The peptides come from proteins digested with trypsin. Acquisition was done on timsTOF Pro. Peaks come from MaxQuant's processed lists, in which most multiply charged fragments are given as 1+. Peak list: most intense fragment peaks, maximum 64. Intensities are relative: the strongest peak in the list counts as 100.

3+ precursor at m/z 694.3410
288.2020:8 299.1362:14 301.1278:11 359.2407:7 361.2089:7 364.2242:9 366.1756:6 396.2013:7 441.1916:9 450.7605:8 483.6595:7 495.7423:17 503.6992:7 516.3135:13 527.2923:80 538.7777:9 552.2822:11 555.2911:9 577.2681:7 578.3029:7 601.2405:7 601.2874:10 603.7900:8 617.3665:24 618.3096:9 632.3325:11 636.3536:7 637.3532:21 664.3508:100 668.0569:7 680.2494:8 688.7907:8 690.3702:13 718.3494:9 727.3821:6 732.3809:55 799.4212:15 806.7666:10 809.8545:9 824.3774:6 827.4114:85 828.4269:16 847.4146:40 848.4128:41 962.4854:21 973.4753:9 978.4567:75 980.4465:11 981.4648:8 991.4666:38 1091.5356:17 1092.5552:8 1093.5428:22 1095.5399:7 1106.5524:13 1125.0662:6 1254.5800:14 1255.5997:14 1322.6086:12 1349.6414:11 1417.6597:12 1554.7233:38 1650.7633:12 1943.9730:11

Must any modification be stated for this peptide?
Modifications to report: none.

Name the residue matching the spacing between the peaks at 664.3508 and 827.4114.
Gap: 163.0606 | Match: tyrosine (Y) | Residue mass: 163.0633

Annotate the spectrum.
288.20 y2 | 516.31 y4 | 617.37 y5 | 732.38 y6 | 847.41 y7 | 978.46 y8 | 1091.54 y9 | 1254.58 y10 | 1417.66 y11 | 1554.72 y12 | 1943.97 y15 | 301.13 b2 | 527.29 b4 | 664.35 b5 | 827.41 b6 | 495.74 b7++ | 552.28 b8++ | 1349.64 b10 | 1650.76 y13-NH3 | 396.20 b3-H2O | 799.42 a6 | 848.41 y7 M+1

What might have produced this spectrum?
HYIIHYYLMDDTVEIR (99%)

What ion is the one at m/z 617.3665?
Identity of m/z 617.3665: y5 - the last 5 residues (TVEIR), charge 1+.